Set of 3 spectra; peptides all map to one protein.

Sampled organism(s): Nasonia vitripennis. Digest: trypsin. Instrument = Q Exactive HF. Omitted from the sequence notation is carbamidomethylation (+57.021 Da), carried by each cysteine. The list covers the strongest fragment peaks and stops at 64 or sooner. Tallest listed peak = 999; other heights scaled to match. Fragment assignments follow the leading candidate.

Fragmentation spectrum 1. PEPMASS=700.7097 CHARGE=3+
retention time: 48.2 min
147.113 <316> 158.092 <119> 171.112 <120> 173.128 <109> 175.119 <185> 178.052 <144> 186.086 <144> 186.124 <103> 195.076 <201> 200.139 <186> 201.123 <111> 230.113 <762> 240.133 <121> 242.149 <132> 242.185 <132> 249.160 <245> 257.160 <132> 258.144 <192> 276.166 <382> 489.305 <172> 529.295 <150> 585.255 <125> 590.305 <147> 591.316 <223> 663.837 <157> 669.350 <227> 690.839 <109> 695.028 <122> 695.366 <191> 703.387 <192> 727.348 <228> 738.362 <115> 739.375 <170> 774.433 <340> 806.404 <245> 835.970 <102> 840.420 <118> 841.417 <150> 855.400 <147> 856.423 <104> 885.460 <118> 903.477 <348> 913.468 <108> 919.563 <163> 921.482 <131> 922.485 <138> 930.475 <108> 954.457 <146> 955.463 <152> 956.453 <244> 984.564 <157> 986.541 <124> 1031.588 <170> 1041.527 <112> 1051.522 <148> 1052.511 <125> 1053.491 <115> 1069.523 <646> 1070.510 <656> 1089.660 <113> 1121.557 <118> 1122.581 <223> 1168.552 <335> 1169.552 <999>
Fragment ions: {"147.113": "y1 +K", "489.305": "y4 +TLQ", "703.387": "y6 +VD", "774.433": "y7 +A", "903.477": "y8 +E", "1031.588": "y9 +K", "186.086": "b2 +NA", "727.348": "b7", "855.400": "b8 +Q", "956.453": "b9 +T", "1069.523": "b10 +L", "663.837": "b12++ +KE", "806.404": "b15++ +AVD", "913.468": "b17++ +TL", "258.144": "y2-NH3", "885.460": "y8-H2O", "1051.522": "b10-H2O", "1052.511": "b10-NH3", "590.305": "b11-H2O++", "690.839": "b13-NH3++", "158.092": "a2", "257.160": "a3", "695.028": "p-NH3+++", "695.366": "p-NH3+++ iso1"}
Peptide call: NAVNRGDQTLKEAVDTLQK
Match probability: 99%

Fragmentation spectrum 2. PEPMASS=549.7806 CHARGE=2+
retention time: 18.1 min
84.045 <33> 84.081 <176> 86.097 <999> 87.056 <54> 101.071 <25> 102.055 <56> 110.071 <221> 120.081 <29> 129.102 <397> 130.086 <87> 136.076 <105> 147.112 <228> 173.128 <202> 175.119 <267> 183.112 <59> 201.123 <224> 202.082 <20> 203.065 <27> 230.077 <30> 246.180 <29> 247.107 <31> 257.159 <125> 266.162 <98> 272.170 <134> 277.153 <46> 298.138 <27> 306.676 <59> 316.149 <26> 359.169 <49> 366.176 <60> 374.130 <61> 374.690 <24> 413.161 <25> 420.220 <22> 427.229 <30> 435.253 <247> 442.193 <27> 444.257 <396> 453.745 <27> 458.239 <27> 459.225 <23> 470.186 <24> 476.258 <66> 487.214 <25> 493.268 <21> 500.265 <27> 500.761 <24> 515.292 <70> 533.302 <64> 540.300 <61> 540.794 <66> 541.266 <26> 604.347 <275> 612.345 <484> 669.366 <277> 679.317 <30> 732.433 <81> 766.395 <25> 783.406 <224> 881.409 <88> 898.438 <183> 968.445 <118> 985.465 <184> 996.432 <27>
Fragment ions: {"175.119": "y1 +R", "444.257": "y4 +PTA", "515.292": "y5 +A", "612.345": "y6 +P", "306.676": "y6++", "669.366": "y7 +G", "783.406": "y8 +N", "898.438": "y9 +D", "985.465": "y10 +S", "201.123": "b2 +IS", "316.149": "b3 +D", "487.214": "b5 +NG", "427.229": "y4-NH3", "881.409": "y9-NH3", "968.445": "y10-NH3", "183.112": "b2-H2O", "298.138": "b3-H2O", "413.161": "b4-NH3", "470.186": "b5-NH3", "173.128": "a2", "541.266": "p-NH3++", "202.082": "int. DN-CO", "203.065": "int. SD", "230.077": "int. DN", "374.130": "int. SDNG", "86.097": "imm L/I", "87.056": "imm N"}
Peptide call: ISDNGPAPTAR
Match probability: 99%

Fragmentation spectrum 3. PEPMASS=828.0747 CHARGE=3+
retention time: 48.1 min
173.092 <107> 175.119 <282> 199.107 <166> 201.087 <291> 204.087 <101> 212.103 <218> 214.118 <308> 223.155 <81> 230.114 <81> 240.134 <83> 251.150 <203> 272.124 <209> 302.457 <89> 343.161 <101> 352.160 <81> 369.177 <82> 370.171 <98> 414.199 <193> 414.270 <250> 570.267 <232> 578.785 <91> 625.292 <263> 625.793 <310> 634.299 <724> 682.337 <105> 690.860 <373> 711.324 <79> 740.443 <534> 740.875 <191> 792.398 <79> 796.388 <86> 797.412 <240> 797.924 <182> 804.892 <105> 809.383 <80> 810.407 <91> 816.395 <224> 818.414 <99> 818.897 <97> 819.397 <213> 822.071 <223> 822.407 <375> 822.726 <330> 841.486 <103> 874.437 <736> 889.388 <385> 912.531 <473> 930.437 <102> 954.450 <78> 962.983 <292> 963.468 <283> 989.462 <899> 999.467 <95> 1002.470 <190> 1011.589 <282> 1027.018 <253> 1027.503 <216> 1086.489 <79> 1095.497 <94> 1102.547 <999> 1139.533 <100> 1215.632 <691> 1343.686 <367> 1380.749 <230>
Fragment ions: {"175.119": "y1 +R", "874.437": "y8", "989.462": "y9 +D", "1102.547": "y10 +L", "1215.632": "y11 +I", "1343.686": "y12 +Q", "740.875": "y13++ +H", "797.412": "y14++ +I", "1027.018": "y18++", "201.087": "b2 +EA", "889.388": "b8", "1002.470": "b9 +I", "1139.533": "b10 +H", "570.267": "b10++", "634.299": "b11++ +Q", "804.892": "b14++ +ILD", "954.450": "y17-NH3++", "625.292": "b11-H2O++", "625.793": "b11-NH3++", "796.388": "b14-NH3++", "173.092": "a2", "822.071": "p-H2O+++", "822.407": "p-NH3+++", "212.103": "int. TQ-H2O", "223.155": "int. IH-CO", "230.114": "int. TQ", "251.150": "int. IH"}
Peptide call: EATQKSEDIHQILDGSEQNAIR
Match probability: 99%

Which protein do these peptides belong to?
Laminin subunit gamma-1 (A0A7M7G9M7).